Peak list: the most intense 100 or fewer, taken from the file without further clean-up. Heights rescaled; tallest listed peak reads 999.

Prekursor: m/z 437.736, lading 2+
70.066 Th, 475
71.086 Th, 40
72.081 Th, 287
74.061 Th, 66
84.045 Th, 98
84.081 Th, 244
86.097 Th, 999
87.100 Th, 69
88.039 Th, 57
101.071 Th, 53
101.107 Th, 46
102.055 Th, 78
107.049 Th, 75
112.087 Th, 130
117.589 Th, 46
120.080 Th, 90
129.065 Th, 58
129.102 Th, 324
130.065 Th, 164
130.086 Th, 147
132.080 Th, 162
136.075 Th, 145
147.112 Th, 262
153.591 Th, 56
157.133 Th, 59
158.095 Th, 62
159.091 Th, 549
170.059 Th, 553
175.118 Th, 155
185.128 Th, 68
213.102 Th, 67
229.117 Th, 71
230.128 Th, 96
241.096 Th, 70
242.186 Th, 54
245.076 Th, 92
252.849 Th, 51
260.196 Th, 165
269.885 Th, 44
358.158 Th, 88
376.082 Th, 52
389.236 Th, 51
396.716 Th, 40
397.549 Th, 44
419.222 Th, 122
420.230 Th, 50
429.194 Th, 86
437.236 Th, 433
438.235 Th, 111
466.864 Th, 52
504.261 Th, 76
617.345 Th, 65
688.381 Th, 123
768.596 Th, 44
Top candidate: WAIDELK
Est. probability: 0.99
Other contenders: none
Modified residues: none
Matched intensity: 47%
Cleavages seen: 6 of 6
Protein match: Molybdopterin synthase catalytic subunit (NITMOv2_1438, A0A0K2GA93)
Neutral mass: 873.457 Da
Matched peaks: 147.112 (y1); 260.196 (y2); 389.236 (y3); 504.261 (y4); 617.345 (y5); 688.381 (y6); 129.102 (y1-H2O); 130.086 (y1-NH3); 242.186 (y2-H2O); 230.128 (a2); 358.158 (int. IDE); 429.194 (int. AIDE); 84.045 (immonium E-H2O); 84.081 (immonium K-NH3); 86.097 (immonium L/I); 88.039 (immonium D); 101.107 (immonium K); 102.055 (immonium E); 159.091 (immonium W); 87.100 (immonium L/I 13C)

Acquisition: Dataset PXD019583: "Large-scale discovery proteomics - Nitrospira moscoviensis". The sample is from Nitrospira moscoviensis. Sample conditions: run type: fraction series; strain: M-1; genome: NZ_CP011801.1; material: cells; medium: NOB mineral salts medium with nitrite; setting: membrane bioreactor, steady state; extract: soluble protein fraction, high pH reversed-phase fractionated; fraction: high pH fraction 3. Peptides were generated by digestion with trypsin. The experiment used Q Exactive as its mass spectrometer.